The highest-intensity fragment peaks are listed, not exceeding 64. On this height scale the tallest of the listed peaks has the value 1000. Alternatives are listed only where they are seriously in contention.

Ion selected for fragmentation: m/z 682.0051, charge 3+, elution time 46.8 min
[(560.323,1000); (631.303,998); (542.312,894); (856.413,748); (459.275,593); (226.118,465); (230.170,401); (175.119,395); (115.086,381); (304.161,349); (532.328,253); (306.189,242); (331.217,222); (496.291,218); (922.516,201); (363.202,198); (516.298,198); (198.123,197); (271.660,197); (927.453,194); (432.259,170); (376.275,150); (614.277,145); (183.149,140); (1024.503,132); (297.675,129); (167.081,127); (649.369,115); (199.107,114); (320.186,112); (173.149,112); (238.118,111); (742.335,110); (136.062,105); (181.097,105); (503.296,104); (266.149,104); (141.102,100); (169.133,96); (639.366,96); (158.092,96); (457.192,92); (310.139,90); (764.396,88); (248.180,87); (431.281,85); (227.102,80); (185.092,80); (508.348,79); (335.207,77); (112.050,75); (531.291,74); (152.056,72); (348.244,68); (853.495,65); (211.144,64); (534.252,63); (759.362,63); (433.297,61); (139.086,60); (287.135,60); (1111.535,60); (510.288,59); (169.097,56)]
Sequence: (+229.16)-TQTPPVS(+79.97)PAPQPTEER, probability 80%; else (+229.16)-TQT(+79.97)PPVSPAPQPTEER, probability 20%
Source protein: Src substrate cortactin (CTTN, Q14247); Observed mass: 2042.993 Da
Fragment ions for the leading candidate: y1 (175.119), y2 (304.161), y4 (534.252), y5 (631.303), y6 (759.362), y7 (856.413), y8 (927.453), y9 (1024.503), b1 (331.217), b2 (459.275), b3 (560.323), b6 (853.495), y1-NH3 (158.092), y2-NH3 (287.135), y5-NH3 (614.277), y6-NH3 (742.335), b3-H2O (542.312), b4-H2O (639.366), b7-H3PO4 (922.516), a2 (431.281), a3 (532.328), internal PA-CO (141.102), internal PA (169.097), internal TP-H2O (181.097), internal PQ-CO (198.123), internal TP (199.107), internal PQ (226.118), internal PAP (266.149), internal PTEE (457.192), whole tag (230.170)

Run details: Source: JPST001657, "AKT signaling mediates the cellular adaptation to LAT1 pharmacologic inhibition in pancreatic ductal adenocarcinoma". Species: Homo sapiens. Proteins were proteolysed with trypsin. Data acquired on Q Exactive.